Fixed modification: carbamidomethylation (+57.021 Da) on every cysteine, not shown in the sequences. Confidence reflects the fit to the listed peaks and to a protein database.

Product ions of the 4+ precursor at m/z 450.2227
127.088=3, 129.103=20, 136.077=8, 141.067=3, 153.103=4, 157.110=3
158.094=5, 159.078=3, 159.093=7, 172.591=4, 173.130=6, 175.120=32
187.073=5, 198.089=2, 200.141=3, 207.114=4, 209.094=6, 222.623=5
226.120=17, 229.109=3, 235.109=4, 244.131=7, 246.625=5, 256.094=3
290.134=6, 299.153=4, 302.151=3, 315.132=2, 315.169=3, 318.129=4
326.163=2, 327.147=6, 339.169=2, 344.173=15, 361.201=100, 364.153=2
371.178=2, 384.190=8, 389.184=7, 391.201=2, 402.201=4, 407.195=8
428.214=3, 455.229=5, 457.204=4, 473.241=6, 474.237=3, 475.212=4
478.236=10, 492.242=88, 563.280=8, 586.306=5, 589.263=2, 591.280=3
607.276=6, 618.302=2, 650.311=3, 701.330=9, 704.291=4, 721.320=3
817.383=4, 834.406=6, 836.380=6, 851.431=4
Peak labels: 175.12 y1 +R, 361.20 y2 +W, 492.24 y3 +M, 246.63 y3^2+, 563.28 y4 +A, 650.31 y5 +S, 836.38 y7 +GE, 244.13 b2 +DK, 407.20 b3 +Y, 478.24 b4 +A, 607.28 b5 +E, 721.32 b6 +N, 834.41 b7 +L, 618.30 b11^2+, 157.11 y1-H2O, 158.09 y1-NH3, 344.17 y2-NH3, 172.59 y2-NH3^2+, 475.21 y3-NH3, 226.12 b2-H2O, 389.18 b3-H2O, 589.26 b5-H2O, 704.29 b6-NH3, 817.38 b7-NH3, 473.24 b8-NH3^2+, 141.07 internal-SA-H2O, 159.08 internal-SA, 187.07 internal-GE, 207.11 internal-YA-CO, 235.11 internal-YA, 290.13 internal-MW-CO, 315.13 internal-AEN, 315.17 internal-KGE, 318.13 internal-MW, 364.15 internal-YAE, 402.20 internal-KGES, 428.21 internal-AENL, 136.08 immonium Y, 159.09 immonium W
Candidate: DKYAENLKGESAMWR - 98%
Modifications: none | Monoisotopic mass: 1796.8516 Da | Error: +5.6 ppm | Cleavages seen: 12 of 14 | Protein match: Golgin subfamily A member 2 (GOLGA2, Q08379) | Position in protein: 394-408 | Taxon: Homo sapiens | Residues whose order the peaks leave open: D1-K2, G9-E10

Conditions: Taxonomy: Homo sapiens. The digestion used trypsin. Ions fragmented via HCD.